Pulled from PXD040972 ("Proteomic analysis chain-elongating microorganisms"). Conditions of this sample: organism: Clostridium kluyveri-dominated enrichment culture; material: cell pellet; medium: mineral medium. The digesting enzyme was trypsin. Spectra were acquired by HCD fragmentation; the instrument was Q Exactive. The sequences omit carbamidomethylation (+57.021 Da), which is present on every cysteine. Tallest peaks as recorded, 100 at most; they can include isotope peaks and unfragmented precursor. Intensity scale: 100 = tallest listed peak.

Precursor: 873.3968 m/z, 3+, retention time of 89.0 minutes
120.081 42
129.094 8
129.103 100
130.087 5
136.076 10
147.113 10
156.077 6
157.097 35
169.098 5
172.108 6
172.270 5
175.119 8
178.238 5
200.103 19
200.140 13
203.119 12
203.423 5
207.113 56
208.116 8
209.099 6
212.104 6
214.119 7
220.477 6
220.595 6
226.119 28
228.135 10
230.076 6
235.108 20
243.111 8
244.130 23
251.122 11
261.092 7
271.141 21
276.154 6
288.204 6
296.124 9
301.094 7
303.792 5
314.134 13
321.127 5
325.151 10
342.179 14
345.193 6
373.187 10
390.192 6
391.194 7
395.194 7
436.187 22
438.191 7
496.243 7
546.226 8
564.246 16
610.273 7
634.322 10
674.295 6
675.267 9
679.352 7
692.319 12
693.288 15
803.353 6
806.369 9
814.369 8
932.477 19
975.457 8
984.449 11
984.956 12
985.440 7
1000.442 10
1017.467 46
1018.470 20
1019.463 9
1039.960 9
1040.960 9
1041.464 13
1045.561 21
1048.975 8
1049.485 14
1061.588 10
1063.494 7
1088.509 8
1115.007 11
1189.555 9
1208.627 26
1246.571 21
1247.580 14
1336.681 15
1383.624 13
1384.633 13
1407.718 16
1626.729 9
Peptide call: GVSFMENQVGWHGTAPNIEQCEK [very strong, 99%]
Elemental formula: C112H168N32O37S2 | Intensity explained: 63% | Bonds covered: 18 of 22 | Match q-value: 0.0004 | Order not shown by the fragments: G1-V2, N7-V9, P16-N17
Peaks accounted for:
- imm F, 120.081
- a2, 129.103
- y1-17, 130.087
- y1, 147.113
- b2, 157.097
- internal AP, 169.098
- internal QV-28, 200.140
- internal SF-28, 207.113
- internal SF-28 13C, 208.116
- internal PN, 212.104
- b3-18, 226.119
- internal QV, 228.135
- internal SF, 235.108
- internal NQ, 243.111
- b3, 244.130
- internal ME, 261.092
- y2, 276.154
- internal NQV, 342.179
- b4-18, 373.187
- b4, 391.194
- y3, 436.187
- internal GWHG, 438.191
- y4-18, 546.226
- y4, 564.246
- y5-18, 675.267
- y12(2+), 692.319
- y5, 693.288
- y6, 806.369
- y17-18(2+), 975.457
- y17(2+), 984.449
- y17(2+) 13C, 984.956
- y8-17, 1000.442
- y8, 1017.467
- y8 13C, 1018.470
- y18-18(2+), 1039.960
- y18(2+), 1048.975
- b10, 1049.485
- y9, 1088.509
- y10, 1189.555
- y11, 1246.571
- y11 13C, 1247.580
- y12, 1383.624
- y12 13C, 1384.633
- y14, 1626.729